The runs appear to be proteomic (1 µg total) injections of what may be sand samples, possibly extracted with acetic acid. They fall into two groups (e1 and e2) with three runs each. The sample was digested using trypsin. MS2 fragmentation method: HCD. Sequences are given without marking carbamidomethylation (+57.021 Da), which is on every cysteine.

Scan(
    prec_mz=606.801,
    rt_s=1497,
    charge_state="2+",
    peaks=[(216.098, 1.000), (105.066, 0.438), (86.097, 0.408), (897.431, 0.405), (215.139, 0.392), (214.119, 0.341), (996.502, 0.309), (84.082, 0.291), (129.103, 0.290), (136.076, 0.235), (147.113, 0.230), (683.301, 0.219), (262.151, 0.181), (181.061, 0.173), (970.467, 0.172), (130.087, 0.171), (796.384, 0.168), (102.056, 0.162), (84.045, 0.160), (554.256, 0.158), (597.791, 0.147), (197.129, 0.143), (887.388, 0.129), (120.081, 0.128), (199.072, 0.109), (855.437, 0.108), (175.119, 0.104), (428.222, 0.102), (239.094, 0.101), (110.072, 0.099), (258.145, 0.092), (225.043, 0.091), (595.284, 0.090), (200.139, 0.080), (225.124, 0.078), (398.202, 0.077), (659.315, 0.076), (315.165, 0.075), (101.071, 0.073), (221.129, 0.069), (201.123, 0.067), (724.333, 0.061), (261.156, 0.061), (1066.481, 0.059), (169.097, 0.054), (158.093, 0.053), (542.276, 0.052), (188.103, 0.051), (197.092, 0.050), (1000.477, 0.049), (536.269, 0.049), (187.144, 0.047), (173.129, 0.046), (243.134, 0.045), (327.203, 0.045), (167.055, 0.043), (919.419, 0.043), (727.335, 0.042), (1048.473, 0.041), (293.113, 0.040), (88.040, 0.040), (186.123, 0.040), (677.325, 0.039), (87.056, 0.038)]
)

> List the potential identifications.
ELDYRPYEK [99%]

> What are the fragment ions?
Imm-E-18 (84.05); Imm-K-17 (84.08); Imm-L/I (86.10); Imm-D (88.04); a1 (102.06); y1-18 (129.10); y1-17 (130.09); Imm-Y (136.08); y1 (147.11); a2 (215.14); b2-18 (225.12); b2 (243.13); y2-18 (258.15); y6^2 (428.22); y4 (536.27); y8^2 (542.28); precursor-18^2 (597.79); b5-18 (659.32); b5 (677.33); y6 (855.44); y7 (970.47); b8-18 (1048.47); b8 (1066.48)